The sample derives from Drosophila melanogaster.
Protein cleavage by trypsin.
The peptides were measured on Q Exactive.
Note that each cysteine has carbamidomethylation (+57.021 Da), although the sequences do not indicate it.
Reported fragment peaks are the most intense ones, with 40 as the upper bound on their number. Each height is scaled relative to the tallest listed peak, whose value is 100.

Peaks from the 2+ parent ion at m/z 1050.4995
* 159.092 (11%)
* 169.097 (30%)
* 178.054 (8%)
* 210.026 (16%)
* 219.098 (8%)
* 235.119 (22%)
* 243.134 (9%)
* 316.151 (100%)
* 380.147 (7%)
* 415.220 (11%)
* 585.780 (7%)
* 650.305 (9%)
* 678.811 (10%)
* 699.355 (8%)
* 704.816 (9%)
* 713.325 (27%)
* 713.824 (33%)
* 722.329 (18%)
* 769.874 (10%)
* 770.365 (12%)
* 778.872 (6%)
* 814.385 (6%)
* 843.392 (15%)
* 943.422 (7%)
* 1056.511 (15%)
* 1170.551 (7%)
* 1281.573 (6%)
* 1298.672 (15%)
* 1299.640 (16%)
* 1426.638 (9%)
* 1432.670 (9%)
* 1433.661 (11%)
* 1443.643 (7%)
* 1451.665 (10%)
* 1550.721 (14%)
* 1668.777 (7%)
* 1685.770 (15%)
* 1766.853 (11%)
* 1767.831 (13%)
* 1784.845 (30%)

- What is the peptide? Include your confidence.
  1) HPHDVIDELNEGSIEVPAE (prob. 99%)

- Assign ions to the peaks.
  316.151 -> y3; 713.824 -> b13-H2O++ isotope; 1784.845 -> b16; 169.097 -> internal-PA; 713.325 -> b13-H2O++; 235.119 -> b2; 722.329 -> b13++; 1056.511 -> b9; 843.392 -> b15++; 1685.770 -> b15; 1767.831 -> b16-NH3; 770.365 -> b14-NH3++; 415.220 -> y4; 1766.853 -> b16-H2O; 678.811 -> b12++; 769.874 -> b14-H2O++; 243.134 -> internal-EL; 1426.638 -> b13-NH3; 650.305 -> b11++; 699.355 -> b6; 219.098 -> y2; 1170.551 -> b10; 1443.643 -> b13; 585.780 -> b10++; 943.422 -> b8; 814.385 -> b7; 778.872 -> b14++; 1281.573 -> b11-H2O

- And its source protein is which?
  Large ribosomal subunit protein uL11 (RpL12, Q4V5X9), residues 289 to 307.

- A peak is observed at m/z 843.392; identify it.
  It is b15++ at m/z 843.392: the first 15 residues (HPHDVIDELNEGSIE), charge 2+.